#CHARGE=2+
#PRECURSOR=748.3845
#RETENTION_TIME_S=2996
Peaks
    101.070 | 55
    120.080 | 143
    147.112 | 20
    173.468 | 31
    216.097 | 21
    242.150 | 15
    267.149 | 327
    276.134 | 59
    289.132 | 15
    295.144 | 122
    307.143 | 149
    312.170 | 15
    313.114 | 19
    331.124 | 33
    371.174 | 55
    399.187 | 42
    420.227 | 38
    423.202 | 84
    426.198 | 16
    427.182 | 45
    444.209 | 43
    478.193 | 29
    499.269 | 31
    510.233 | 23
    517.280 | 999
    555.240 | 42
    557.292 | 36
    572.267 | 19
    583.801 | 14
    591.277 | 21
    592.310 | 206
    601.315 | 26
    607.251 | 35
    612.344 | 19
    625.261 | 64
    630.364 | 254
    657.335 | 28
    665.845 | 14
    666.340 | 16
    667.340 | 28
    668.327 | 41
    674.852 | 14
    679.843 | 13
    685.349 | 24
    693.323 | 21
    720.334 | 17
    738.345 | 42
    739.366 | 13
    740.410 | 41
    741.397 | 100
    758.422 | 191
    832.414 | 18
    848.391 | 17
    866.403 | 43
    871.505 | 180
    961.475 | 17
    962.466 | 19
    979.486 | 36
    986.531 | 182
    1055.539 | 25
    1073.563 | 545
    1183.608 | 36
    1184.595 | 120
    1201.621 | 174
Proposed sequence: FFQSDIQLPLC[Carbamidomethyl]K 0.99
Elemental formula: C69H106N16O19S
Monoisotopic mass: 1494.7541 Da
Error: +0.2 ppm
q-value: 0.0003
Source protein: Poly(A) binding protein Nab2 (nab2, B6K495)
Residues: 164-175
Taxon: Schizosaccharomyces japonicus
Measured neutral mass: 1494.754 Da
Stretches of unproven order: none
Peak identities: 101.070 = imm Q, 120.080 = imm F, 147.112 = y1, 216.097 = int QS, 242.150 = int IQ, 267.149 = a2, 276.134 = int FQ, 289.132 = y2-H2O, 295.144 = b2, 307.143 = y2, 313.114 = int QSD-H2O, 331.124 = int QSD, 371.174 = int PLC[Carbamidomethyl], 420.227 = y3, 423.202 = b3, 444.209 = int QSDI, 478.193 = int FQSD, 499.269 = y4-H2O, 510.233 = b4, 517.280 = y4, 592.310 = y10-H2O²⁺, 601.315 = y10²⁺, 607.251 = b5-H2O, 625.261 = b5, 630.364 = y5, 665.845 = y11-H2O²⁺, 666.340 = y11-NH3²⁺, 674.852 = y11²⁺, 720.334 = b6-H2O, 738.345 = b6, 741.397 = y6-NH3, 758.422 = y6, 848.391 = b7-H2O, 866.403 = b7, 871.505 = y7, 961.475 = b8-H2O, 962.466 = b8-NH3, 979.486 = b8, 986.531 = y8, 1073.563 = y9, 1183.608 = y10-H2O, 1184.595 = y10-NH3, 1201.621 = y10

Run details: Sample organism: Schizosaccharomyces japonicus. Sample details: material: vegetative cells; genotype: Pab2-TurboID fusion; treatment: bait: Pab2-TurboID proximity labeling; extract: streptavidin enrichment of biotinylated proteins. The sample was digested using trypsin. Acquired on Orbitrap Fusion with HCD.